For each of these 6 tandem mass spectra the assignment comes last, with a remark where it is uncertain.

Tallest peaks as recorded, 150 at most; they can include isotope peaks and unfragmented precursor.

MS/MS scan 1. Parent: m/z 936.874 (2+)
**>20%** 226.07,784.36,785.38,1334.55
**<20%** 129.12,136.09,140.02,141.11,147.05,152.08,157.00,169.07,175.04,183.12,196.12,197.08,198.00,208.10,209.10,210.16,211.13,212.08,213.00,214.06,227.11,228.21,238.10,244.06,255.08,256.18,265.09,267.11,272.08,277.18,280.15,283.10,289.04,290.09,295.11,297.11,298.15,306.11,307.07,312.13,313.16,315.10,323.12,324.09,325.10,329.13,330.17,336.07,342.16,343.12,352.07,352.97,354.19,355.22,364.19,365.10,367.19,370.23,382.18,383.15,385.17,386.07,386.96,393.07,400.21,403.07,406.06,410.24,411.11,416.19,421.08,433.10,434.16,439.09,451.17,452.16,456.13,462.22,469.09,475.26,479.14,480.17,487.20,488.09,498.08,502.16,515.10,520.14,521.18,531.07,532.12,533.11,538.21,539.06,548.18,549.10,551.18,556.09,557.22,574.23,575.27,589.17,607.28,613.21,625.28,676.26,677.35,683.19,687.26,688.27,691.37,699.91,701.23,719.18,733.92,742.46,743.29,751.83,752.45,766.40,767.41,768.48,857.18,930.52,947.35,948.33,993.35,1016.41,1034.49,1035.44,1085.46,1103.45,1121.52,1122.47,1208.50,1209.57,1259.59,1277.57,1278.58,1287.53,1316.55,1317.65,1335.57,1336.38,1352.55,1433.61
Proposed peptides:
  SS(ph)SVGS(ph)SSSYPISSAGPR - 50%
  S(ph)SSVGS(ph)SSSYPISSAGPR - 15%
  SSS(ph)VGS(ph)SSSYPISSAGPR - 10%
  SS(ph)S(ph)VGSSSSYPISSAGPR - 10%
The peaks do not settle the modification site.
Protein's organism: Mus musculus
Peak labels, taking the likeliest candidate:
- 136.09: immonium Y
- 157.00: b2-H3PO4
- 175.04: y1
- 244.06: b3-H3PO4
- 272.08: y2
- 312.13: y3-NH3
- 329.13: y3
- 342.16: b3
- 343.12: b4-H3PO4
- 382.18: y4-H2O
- 487.20: y5
- 488.09: y5 iso1
- 557.22: y6-NH3
- 574.23: y6
- 575.27: y6 iso1
- 687.26: y7
- 767.41: y8-NH3
- 768.48: y8-NH3 iso1
- 784.36: y8
- 785.38: y8 iso1
- 947.35: y9
- 948.33: y9 iso1
- 1016.41: y10-H2O
- 1034.49: y10
- 1035.44: y10 iso1
- 1103.45: y11-H2O
- 1121.52: y11
- 1122.47: y11 iso1
- 1208.50: y12
- 1209.57: y12 iso1
- 1277.57: y13-H3PO4
- 1278.58: y13-H3PO4 iso1
- 1334.55: y14-H3PO4
- 1335.57: y14-H3PO4 iso1
- 1433.61: y15-H3PO4

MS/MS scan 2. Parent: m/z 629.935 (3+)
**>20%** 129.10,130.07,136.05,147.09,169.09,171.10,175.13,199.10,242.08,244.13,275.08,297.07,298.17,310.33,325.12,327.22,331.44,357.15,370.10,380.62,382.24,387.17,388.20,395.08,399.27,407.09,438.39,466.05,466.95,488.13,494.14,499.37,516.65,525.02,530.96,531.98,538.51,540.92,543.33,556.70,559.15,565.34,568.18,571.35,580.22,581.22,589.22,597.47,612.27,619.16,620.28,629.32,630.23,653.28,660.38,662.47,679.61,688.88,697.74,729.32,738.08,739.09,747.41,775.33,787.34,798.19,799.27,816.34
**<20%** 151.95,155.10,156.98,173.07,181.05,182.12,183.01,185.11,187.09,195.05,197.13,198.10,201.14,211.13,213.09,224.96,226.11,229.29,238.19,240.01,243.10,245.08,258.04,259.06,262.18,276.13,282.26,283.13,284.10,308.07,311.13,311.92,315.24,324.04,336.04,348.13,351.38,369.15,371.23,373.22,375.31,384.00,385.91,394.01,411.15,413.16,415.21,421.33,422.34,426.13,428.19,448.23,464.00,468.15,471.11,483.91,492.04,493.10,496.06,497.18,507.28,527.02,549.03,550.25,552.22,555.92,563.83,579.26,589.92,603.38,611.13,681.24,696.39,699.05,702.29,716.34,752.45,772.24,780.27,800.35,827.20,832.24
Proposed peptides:
  TPVAS(ph)THSIS(ph)SATTPDR - 25%
  TPVASTHS(ph)IS(ph)SATTPDR - 15%
  TPVAS(ph)THSISS(ph)ATTPDR - 15%
  TPVAS(ph)THS(ph)ISSATTPDR - 10%
The peaks do not settle the modification site.
Peak labels, taking the likeliest candidate:
- 171.10: a2
- 175.13: y1
- 181.05: b2-H2O
- 199.10: b2
- 298.17: b3
- 369.15: b4 or y3-H2O
- 382.24: b8-H3PO4++
- 387.17: y3
- 589.22: y5
- 660.38: y6
- 747.41: y7

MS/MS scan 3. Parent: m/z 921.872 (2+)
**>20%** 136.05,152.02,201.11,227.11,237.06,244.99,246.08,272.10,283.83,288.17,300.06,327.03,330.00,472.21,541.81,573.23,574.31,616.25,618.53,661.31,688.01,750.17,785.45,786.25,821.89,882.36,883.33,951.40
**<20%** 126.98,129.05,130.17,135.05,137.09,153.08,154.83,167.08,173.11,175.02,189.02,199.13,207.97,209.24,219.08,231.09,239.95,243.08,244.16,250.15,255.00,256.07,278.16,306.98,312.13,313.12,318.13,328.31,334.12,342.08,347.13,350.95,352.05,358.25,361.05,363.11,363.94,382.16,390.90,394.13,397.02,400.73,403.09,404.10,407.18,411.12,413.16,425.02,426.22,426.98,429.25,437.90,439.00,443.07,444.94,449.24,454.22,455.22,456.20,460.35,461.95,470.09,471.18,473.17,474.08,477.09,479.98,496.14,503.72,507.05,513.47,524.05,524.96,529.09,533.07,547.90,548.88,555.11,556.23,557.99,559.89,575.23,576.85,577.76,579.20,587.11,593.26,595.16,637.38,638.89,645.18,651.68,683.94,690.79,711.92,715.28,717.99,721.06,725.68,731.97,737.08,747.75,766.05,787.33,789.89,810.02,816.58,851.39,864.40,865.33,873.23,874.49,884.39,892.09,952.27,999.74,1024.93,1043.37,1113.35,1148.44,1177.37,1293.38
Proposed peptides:
  FS(ph)TYSQS(ph)PPDTPSLR - 35%
  FST(ph)YSQS(ph)PPDTPSLR - 25%
  FSTYS(ph)QS(ph)PPDTPSLR - 25%
The peaks do not settle the modification site.
Protein's organism: Mus musculus
Peak labels, taking the likeliest candidate:
- 136.05: immonium Y
- 175.02: y1
- 288.17: y2
- 318.13: b3-H3PO4
- 454.22: y4-H2O
- 472.21: y4
- 473.17: y4 iso1
- 573.23: y5
- 579.20: b4
- 864.40: y8-H2O
- 882.36: y8
- 951.40: y9-H3PO4
- 952.27: y9-H3PO4 iso1
- 1177.37: y10

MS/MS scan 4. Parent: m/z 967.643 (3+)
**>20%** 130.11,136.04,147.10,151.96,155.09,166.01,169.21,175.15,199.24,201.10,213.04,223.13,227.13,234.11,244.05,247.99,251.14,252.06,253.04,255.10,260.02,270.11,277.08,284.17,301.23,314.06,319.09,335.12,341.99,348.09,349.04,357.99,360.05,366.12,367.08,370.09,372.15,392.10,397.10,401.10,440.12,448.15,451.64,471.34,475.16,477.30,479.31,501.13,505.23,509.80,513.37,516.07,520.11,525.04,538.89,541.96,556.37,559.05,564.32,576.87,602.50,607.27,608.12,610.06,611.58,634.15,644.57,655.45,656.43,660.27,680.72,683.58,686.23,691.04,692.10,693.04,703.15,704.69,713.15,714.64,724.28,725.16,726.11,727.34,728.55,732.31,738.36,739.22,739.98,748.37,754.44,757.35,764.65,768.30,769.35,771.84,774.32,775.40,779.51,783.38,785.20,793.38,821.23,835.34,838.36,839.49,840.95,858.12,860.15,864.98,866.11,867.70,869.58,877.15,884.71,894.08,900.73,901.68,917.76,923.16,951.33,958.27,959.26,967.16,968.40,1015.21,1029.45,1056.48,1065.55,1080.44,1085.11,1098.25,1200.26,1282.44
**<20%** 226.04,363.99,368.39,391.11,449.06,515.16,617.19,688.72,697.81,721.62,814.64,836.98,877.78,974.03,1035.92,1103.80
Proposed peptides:
  IHDLEDDLEM(ox)S(ph)S(ph)DAS(ph)DAS(ph)GEEGSR - 99%
Explained intensity: 23%; Protein's organism: Mus musculus
Peak labels:
- 175.15: y1
- 223.13: a2
- 251.14: b2
- 319.09: y3
- 366.12: b3
- 367.08: b3 iso1
- 448.15: y4
- 449.06: y4 iso1
- 479.31: b4
- 608.12: b5
- 634.15: y6
- 697.81: b11++
- 703.15: y7-H3PO4
- 732.31: b12-H3PO4++
- 754.44: y13++
- 774.32: y8-H3PO4
- 775.40: y8-H3PO4 iso1
- 838.36: b7
- 839.49: b7 iso1
- 951.33: b8
- 958.27: b15++
- 1015.21: b16++
- 1080.44: b9

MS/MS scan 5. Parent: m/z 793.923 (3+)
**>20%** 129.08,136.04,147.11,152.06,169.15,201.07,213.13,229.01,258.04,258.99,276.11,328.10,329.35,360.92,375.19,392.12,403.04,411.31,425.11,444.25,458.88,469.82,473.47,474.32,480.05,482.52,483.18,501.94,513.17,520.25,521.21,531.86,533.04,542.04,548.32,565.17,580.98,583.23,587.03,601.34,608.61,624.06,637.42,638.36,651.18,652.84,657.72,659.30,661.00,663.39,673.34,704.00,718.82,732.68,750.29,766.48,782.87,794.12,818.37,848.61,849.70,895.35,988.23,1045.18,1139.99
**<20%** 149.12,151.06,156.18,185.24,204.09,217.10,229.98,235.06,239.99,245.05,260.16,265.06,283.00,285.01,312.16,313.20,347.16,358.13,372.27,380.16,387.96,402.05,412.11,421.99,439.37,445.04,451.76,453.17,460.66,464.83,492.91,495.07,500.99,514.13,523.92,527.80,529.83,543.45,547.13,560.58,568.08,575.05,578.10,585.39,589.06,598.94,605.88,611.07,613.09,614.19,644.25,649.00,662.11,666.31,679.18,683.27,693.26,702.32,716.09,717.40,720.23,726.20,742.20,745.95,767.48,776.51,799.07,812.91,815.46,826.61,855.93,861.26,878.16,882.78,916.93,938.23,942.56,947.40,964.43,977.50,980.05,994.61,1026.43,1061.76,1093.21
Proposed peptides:
  RTADS(ph)S(ph)S(ph)S(ph)EDEEEYVVEK - 25%
  RT(ph)ADS(ph)S(ph)SS(ph)EDEEEYVVEK - 20%
  RT(ph)ADS(ph)S(ph)S(ph)SEDEEEYVVEK - 20%
  RT(ph)ADS(ph)SS(ph)S(ph)EDEEEYVVEK - 15%
The peaks do not settle the modification site.
Protein's organism: Mus musculus
Peak labels, taking the likeliest candidate:
- 129.08: a1 or y1-H2O
- 136.04: immonium Y
- 147.11: y1
- 258.04: b2
- 276.11: y2
- 375.19: y3
- 444.25: b4
- 473.47: b7++
- 611.07: b5
- 637.42: y5
- 766.48: y6
- 895.35: y7
- 1026.43: y15++
- 1061.76: y16++

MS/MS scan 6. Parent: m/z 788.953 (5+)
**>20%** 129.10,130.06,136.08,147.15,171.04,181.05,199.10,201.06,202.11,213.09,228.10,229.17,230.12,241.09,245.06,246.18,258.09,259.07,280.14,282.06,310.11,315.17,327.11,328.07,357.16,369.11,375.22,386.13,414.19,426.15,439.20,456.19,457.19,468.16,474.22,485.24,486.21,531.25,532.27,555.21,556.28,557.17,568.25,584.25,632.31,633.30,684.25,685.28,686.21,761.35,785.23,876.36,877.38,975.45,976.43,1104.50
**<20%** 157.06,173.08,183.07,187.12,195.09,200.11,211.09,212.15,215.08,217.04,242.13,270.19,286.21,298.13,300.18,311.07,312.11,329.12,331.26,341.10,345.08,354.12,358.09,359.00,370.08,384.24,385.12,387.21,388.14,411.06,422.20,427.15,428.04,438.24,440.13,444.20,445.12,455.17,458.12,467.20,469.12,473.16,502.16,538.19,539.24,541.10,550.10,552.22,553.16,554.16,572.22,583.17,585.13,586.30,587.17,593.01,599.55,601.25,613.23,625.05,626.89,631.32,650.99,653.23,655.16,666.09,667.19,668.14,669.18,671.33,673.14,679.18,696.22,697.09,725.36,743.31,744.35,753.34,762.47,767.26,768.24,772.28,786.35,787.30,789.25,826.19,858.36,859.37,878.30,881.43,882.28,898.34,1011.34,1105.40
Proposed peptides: none found

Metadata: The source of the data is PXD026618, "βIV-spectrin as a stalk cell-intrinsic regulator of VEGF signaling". The sample is from Mus musculus. Spectra were acquired on Orbitrap Fusion Lumos. MS2 resolution: low (0.5 m/z tolerance).